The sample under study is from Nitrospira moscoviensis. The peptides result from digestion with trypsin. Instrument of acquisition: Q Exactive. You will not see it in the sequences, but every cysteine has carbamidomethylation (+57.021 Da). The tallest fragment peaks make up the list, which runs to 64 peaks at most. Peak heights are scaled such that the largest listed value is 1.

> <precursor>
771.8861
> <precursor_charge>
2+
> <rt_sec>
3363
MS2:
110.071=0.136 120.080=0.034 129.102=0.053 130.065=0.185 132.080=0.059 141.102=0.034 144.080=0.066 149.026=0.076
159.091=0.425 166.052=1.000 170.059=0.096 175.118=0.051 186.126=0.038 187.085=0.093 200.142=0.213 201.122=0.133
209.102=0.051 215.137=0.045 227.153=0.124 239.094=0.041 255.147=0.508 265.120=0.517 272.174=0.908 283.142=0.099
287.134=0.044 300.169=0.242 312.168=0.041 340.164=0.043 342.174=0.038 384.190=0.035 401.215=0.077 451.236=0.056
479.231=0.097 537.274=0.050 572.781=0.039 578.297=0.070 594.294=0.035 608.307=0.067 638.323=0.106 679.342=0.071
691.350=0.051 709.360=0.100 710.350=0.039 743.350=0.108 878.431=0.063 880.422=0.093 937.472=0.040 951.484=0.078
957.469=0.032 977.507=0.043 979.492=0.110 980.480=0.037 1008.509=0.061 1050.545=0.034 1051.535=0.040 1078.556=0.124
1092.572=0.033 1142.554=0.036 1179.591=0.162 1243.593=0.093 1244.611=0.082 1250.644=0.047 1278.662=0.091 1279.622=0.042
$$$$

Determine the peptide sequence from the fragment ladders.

For precursor m/z 771.8861 and charge 2+: neutral mass 1541.758 Da.

y series read C-terminus first; origin at water plus a proton (19.018):
y1 166.052: +147.034 = M(+15.99)
y2 265.120: +99.068 = V
y 743.350: +478.230 = a gap, not read here
y 957.469: +214.119 = a mass that would fit L/I + T
y 1142.554: +185.085 = a mass that would fit A + N, or G + Q
y 1243.593: +101.039 = T
Whole peptide (MH+) minus the last y ion: 299.17 = a mass that would fit L/I + W

b series from the N-terminal end, starting value H+ (1.007):
b2 300.169: +299.162 = a mass that would fit L/I + W
b3 401.215: +101.046 = T
b 937.472: +536.257 = a gap, not read here
b 1008.509: +71.037 = A
b 1179.591: +171.082 = a mass that would fit G + N
b 1278.662: +99.071 = V
Mass difference, last b ion to MH+ minus H2O: 246.09 = a mass that would fit M(+15.99) + V

The complement of y 743.350 lies 137.05 from b 937.472: H

Result: [299.162 Da]T[185.085 Da][214.119 Da]HA[171.082 Da]VVM[Oxidation], incomplete where a mass is shown.

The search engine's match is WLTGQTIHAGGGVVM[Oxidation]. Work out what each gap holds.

- WL: calculated 299.163, observed 299.162
- GQ: calculated 185.080, observed 185.085
- TI: calculated 214.132, observed 214.119
- GGG: calculated 171.064, observed 171.082
Its calculated mass is 1541.766 Da, and the precursor gives 1541.758.

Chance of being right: 0.99
Peak labels:
166.052 y1
265.120 y2
743.350 y8
957.469 y10
1142.554 y12
1243.593 y13
300.169 b2
401.215 b3
937.472 b8
1008.509 b9
1179.591 b12
1278.662 b13
201.122 y2-CH4SO
1078.556 y12-CH4SO
272.174 a2
209.102 internal-HA
215.137 internal-LT
287.134 internal-TGQ
110.071 H immonium
159.091 W immonium